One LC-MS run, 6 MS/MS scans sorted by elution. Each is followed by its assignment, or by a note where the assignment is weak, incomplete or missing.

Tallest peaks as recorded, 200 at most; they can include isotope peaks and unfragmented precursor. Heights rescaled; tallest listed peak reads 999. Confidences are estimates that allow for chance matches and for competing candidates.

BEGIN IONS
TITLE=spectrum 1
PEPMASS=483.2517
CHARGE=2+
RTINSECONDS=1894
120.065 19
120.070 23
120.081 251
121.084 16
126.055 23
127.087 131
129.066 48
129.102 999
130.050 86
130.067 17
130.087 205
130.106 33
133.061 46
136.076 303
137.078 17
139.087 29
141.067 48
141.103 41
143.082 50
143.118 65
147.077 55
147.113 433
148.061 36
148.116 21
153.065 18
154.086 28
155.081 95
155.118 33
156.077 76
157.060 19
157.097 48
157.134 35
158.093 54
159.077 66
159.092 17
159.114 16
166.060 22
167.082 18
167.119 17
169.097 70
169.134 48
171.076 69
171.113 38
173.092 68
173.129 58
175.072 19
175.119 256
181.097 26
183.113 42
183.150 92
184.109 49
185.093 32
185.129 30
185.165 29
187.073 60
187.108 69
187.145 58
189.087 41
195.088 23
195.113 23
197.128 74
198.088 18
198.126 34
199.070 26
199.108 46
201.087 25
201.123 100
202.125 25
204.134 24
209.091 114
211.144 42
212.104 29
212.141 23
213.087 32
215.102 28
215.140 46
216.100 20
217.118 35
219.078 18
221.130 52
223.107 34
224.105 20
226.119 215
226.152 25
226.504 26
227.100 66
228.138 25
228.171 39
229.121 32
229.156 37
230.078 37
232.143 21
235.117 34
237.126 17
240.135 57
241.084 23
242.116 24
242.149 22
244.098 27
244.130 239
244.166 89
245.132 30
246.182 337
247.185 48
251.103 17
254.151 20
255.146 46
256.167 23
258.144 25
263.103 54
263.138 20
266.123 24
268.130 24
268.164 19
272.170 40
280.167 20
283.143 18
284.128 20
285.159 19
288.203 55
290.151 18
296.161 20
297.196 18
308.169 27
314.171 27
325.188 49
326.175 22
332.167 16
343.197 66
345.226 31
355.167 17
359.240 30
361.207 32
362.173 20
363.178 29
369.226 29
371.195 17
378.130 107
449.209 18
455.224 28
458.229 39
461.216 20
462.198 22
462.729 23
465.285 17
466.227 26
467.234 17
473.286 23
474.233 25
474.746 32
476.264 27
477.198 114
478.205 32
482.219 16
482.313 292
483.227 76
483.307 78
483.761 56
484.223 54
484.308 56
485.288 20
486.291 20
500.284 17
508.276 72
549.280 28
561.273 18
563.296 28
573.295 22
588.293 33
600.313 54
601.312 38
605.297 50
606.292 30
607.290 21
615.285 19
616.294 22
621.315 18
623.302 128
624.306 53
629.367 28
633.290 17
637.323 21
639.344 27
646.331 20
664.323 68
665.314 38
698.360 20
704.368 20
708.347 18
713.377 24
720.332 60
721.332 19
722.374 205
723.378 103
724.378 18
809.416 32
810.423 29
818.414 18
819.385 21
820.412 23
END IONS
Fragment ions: nothing assigned
Best hit: not identified

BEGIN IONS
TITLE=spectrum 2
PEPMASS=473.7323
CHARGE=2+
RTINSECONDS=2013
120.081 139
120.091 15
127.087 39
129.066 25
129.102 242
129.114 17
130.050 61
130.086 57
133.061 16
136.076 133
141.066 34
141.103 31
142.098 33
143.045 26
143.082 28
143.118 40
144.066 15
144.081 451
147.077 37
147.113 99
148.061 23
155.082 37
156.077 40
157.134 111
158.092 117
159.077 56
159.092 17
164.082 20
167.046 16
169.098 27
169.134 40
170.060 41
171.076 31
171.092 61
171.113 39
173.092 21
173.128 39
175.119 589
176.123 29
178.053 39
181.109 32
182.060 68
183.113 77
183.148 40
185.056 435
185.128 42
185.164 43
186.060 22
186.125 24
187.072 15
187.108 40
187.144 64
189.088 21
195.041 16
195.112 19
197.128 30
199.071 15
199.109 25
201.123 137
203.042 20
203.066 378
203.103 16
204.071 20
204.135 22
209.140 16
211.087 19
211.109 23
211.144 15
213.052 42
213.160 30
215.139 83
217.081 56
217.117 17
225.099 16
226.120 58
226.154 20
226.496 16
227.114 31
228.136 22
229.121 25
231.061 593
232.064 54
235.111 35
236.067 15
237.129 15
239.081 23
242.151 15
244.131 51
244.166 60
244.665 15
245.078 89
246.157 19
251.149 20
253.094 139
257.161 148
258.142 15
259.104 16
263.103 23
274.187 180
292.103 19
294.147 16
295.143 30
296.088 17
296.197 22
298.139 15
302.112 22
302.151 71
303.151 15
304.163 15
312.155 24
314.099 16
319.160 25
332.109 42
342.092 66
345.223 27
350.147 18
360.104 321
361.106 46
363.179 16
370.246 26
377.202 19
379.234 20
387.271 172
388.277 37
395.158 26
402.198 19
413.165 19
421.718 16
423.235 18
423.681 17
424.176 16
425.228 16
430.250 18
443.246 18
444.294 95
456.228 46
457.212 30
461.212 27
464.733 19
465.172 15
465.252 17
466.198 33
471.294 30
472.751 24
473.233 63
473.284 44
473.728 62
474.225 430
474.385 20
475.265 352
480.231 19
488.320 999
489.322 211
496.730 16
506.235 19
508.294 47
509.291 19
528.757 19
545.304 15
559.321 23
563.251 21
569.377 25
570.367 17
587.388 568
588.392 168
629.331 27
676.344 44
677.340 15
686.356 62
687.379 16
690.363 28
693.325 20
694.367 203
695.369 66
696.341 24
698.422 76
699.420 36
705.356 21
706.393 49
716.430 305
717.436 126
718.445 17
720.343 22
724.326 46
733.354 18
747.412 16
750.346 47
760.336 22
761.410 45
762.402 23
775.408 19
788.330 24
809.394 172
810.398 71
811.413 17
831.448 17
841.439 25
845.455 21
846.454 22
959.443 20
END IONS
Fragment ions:
immonium R: 129.114
immonium Y: 136.076
y1-17: 158.092
immonium W: 159.092
y1: 175.119
y1 M+1: 176.123
a2: 225.099
y2: 246.157
b2: 253.094
y3: 345.223
p(2+): 473.728
y5: 694.367
y5 M+1: 695.369
y6: 809.394
y6 M+1: 810.398
Best hit: HDWYVAR (0.75); else anything else (0.25)

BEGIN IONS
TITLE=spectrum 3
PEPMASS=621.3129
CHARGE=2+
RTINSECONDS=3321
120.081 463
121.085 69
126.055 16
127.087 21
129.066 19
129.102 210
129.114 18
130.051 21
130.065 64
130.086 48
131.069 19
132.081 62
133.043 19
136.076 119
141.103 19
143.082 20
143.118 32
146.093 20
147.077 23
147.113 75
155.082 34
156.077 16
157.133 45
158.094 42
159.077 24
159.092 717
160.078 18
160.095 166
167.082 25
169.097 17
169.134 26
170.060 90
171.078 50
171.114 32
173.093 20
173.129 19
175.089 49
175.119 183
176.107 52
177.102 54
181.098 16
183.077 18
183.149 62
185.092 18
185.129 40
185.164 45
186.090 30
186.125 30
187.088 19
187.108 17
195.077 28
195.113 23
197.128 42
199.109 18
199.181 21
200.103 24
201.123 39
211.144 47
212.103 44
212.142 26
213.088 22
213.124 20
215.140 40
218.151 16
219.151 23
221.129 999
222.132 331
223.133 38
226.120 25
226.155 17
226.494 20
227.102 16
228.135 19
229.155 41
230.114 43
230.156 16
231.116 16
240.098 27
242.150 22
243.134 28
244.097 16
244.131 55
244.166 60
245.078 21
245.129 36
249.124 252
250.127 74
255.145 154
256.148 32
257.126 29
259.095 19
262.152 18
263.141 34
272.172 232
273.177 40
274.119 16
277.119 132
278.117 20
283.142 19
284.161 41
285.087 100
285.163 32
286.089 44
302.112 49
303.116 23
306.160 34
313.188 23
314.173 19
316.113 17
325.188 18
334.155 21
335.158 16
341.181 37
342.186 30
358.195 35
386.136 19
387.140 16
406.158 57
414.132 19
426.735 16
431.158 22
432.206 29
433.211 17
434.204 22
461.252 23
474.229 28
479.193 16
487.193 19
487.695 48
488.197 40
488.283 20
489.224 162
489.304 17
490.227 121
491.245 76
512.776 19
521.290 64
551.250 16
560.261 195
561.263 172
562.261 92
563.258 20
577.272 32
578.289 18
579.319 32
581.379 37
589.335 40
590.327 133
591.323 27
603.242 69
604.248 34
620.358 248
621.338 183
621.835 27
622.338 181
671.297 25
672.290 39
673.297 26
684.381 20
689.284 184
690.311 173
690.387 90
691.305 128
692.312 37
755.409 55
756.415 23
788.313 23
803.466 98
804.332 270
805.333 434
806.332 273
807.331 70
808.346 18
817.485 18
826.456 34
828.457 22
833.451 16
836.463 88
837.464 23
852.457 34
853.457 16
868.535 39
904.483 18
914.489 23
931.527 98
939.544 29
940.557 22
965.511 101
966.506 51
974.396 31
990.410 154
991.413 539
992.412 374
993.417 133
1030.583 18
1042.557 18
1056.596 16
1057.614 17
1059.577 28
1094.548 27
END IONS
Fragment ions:
immonium F: 120.081
immonium F M+1: 121.085
immonium R: 129.114
y1-17: 158.094
y1: 175.119
a2: 249.124
a2 M+1: 250.127
y2: 262.152
b2: 277.119
b3: 406.158
y4-17: 474.229
y5: 590.327
y7: 836.463
y7 M+1: 837.464
y8: 965.511
y8 M+1: 966.506
y9: 1094.548
Best hit: FEEFVVTQSR (0.60); else anything else (0.40)
Likely interfering peptide: TFWDEAGC[+57.0215]PR (2+, m/z 619.77): y2 272.172, y3 432.206, y4 489.224, y5 560.261, y7 804.332, b7 807.331, y8 990.410

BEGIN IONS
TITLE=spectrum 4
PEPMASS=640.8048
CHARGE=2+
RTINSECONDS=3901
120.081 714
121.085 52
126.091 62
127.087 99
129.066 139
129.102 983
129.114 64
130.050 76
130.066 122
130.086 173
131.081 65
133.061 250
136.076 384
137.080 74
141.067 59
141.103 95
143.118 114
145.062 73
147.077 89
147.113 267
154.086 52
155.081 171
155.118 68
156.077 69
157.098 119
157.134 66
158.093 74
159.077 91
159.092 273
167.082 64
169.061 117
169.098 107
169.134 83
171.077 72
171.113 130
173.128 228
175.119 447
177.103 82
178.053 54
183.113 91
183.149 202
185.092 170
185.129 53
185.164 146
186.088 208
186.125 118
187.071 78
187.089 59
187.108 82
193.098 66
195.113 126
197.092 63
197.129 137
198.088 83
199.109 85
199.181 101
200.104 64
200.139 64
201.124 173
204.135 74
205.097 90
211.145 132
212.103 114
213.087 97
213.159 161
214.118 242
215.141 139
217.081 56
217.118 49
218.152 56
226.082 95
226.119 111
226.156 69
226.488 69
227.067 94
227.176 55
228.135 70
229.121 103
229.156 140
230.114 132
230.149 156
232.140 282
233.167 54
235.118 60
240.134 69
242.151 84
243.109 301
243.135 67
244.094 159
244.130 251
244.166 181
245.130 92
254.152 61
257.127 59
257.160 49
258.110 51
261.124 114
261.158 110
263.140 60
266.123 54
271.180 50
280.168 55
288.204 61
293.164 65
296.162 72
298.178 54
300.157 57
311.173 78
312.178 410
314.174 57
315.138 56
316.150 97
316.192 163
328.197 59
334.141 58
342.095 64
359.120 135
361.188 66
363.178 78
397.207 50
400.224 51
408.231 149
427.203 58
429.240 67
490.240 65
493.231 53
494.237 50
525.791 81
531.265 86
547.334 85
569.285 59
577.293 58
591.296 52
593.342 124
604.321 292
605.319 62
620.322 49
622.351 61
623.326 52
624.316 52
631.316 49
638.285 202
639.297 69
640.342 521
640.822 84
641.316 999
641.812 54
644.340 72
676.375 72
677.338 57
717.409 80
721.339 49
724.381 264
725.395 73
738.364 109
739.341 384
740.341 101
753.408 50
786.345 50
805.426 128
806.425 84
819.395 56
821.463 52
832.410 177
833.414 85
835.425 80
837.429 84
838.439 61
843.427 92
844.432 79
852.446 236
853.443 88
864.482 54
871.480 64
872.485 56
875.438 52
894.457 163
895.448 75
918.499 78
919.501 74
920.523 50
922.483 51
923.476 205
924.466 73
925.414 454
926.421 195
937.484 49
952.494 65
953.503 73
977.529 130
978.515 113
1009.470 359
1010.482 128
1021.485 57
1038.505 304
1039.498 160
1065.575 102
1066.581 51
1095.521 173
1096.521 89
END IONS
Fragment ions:
immonium F: 120.081
immonium F M+1: 121.085
immonium R: 129.114
a2: 158.093
immonium W: 159.092
b2-17: 169.061
y1: 175.119
b2: 186.088
b2 M+1: 187.089
b3-17: 226.082
y2: 232.140
b3: 243.109
y6: 638.285
y7-18: 721.339
y7: 739.341
y7 M+1: 740.341
y8: 925.414
y8 M+1: 926.421
y9-17: 1021.485
y9: 1038.505
y10: 1095.521
y10 M+1: 1096.521
Best hit: GQGLWTGSFDGR (0.95)

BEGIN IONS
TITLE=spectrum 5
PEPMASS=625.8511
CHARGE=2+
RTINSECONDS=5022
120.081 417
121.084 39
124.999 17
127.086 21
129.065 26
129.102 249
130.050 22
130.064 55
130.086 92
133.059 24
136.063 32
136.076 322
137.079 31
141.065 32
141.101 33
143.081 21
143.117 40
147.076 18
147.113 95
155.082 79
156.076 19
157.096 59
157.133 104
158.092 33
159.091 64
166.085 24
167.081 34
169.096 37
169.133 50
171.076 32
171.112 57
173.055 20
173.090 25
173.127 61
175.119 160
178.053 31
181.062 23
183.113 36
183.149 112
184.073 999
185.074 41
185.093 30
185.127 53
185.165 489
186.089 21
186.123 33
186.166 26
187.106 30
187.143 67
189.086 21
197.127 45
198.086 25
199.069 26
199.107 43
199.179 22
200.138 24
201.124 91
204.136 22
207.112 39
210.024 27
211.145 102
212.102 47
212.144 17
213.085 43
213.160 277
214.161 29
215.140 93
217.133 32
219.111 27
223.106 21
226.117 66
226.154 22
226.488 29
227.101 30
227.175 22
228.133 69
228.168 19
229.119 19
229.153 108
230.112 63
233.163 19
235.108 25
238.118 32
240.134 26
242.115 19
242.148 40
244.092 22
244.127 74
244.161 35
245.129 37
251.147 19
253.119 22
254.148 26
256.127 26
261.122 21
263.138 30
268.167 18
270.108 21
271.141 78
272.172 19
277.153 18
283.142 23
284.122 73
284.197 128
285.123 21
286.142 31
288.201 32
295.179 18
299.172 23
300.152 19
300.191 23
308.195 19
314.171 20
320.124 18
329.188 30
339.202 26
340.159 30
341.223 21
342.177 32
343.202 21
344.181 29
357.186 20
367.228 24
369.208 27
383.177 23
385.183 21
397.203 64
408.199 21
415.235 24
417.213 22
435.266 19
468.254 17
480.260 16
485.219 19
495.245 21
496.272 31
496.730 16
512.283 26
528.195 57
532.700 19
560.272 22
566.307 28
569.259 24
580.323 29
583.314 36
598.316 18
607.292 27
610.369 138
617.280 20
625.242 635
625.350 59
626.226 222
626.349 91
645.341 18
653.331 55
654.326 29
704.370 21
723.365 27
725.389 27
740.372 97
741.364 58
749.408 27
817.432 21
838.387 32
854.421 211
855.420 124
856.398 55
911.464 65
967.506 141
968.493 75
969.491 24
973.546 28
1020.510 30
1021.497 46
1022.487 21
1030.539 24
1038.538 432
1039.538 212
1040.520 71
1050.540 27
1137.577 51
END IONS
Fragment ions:
immonium F: 120.081
immonium F M+1: 121.084
y1-17: 158.092
y1: 175.119
a2: 185.165
a2 M+1: 186.166
b2: 213.160
b2 M+1: 214.161
b3: 284.197
y2: 288.201
internal-ALN: 299.172
y3: 435.266
y6: 740.372
y7: 854.421
y7 M+1: 855.420
y8: 967.506
y9: 1038.538
y9 M+1: 1039.538
Best hit: IVALNASM[+15.9949]FLR (0.85); else anything else (0.15)

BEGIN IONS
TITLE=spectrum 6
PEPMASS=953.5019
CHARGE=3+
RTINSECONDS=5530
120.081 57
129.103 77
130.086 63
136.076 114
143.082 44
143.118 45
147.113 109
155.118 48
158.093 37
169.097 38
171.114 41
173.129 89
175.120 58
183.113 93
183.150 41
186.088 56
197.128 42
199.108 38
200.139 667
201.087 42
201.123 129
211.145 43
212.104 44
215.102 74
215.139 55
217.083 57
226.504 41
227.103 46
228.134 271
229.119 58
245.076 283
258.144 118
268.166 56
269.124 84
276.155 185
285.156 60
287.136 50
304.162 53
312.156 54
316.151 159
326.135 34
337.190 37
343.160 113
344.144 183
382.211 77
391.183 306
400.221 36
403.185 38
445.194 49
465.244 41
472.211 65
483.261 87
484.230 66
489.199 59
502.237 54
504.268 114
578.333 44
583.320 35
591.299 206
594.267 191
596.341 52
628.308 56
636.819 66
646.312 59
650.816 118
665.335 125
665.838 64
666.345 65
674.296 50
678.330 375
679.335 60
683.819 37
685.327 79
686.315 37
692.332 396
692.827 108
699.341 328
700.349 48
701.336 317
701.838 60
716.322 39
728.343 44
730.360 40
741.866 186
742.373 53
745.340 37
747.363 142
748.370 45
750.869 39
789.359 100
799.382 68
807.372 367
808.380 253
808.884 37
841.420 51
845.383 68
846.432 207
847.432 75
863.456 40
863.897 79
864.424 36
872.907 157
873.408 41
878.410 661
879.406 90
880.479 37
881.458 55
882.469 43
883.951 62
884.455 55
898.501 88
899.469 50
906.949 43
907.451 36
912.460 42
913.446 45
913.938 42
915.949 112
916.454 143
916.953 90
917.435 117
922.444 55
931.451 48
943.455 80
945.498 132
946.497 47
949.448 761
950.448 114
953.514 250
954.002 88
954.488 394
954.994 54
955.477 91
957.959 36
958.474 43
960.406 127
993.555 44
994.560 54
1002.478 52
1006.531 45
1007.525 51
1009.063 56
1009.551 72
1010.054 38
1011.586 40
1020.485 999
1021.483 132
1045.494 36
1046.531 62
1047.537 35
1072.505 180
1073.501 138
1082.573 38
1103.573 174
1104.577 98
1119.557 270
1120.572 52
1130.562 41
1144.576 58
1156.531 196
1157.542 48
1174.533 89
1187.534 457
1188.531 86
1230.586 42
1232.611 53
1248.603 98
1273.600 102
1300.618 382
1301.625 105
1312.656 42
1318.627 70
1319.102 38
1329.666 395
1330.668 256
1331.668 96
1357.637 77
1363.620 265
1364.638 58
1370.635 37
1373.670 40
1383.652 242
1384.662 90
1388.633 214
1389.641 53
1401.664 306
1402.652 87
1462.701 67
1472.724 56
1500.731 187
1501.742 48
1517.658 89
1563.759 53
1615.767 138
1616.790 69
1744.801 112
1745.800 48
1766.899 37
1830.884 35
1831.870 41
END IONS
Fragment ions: nothing assigned
Best hit: unknown

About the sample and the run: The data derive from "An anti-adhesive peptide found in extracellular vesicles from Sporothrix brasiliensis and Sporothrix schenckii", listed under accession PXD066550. This sample is of Sporothrix sp. origin. Extracellular vesicles were isolated from two sporotrichosis agents, Sporothrix brasiliensis and Sporothrix schenckii, grown on solid medium, and their protein cargo was characterised by label-free proteomics to find shared and species-specific components. Three biological replicates per species were run, mostly in technical duplicate. The protease here was trypsin. Fragmentation was carried out by HCD, with Orbitrap Exploris 480 as the instrument.